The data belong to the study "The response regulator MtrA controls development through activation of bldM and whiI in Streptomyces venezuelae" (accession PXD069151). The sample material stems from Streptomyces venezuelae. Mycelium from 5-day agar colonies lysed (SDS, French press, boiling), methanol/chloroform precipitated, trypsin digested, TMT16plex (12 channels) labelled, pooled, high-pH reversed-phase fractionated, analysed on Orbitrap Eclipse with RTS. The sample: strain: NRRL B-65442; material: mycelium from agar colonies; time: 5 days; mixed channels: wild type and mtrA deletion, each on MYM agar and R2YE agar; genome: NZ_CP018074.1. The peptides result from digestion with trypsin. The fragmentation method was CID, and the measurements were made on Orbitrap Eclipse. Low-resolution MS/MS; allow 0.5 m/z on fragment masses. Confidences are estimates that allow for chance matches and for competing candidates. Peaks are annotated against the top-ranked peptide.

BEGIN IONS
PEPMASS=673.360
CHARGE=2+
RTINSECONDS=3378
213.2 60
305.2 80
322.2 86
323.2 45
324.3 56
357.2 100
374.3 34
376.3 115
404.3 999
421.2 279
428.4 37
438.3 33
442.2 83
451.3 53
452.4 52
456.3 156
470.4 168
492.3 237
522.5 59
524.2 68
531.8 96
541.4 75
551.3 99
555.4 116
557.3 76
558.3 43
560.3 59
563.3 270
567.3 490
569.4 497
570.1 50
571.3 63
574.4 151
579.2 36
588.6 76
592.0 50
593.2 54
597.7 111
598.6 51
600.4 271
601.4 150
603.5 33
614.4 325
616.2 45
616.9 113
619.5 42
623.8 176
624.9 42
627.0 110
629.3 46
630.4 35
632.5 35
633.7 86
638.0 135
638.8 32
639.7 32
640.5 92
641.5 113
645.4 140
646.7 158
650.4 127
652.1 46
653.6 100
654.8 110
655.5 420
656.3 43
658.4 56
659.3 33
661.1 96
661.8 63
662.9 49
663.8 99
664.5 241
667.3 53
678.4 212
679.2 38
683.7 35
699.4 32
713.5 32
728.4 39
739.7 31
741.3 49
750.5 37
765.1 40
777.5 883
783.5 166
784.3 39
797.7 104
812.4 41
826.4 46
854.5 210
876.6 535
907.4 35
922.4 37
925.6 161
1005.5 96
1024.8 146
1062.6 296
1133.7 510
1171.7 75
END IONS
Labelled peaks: b2 (213.2), y2-NH3 (305.2), y2 (322.2), y3 (421.2), b5 (470.4), y4 (492.3), y10++ (531.8), a6 (541.4), b6-H2O (551.3), y5 (563.3), y11++ (567.3), b6 (569.4), a7 (640.5), b7-H2O (650.4), prec-H2O++ (664.5), y6 (678.4), y6 iso1 (679.2), y7 (777.5), b8 (783.5), b9 (854.5), y8 (876.6), b10 (925.6), y9 (1005.5), y10 (1062.6), y11 (1133.7), b12 (1171.7)
Proposed peptide: VIAGEVVDAAVM(ox)R
Match confidence: 0.99
Modified residues: oxidation on M12; Matched intensity: 47%; Bond coverage: 11 of 12; Protein: Isocitrate dehydrogenase [NADP] (DEJ46_35515, A0A5P2B5Z9); Location: 216-228; Organism: Streptomyces venezuelae; Observed mass: 1344.705 Da; Residues whose order the peaks leave open: V1-I2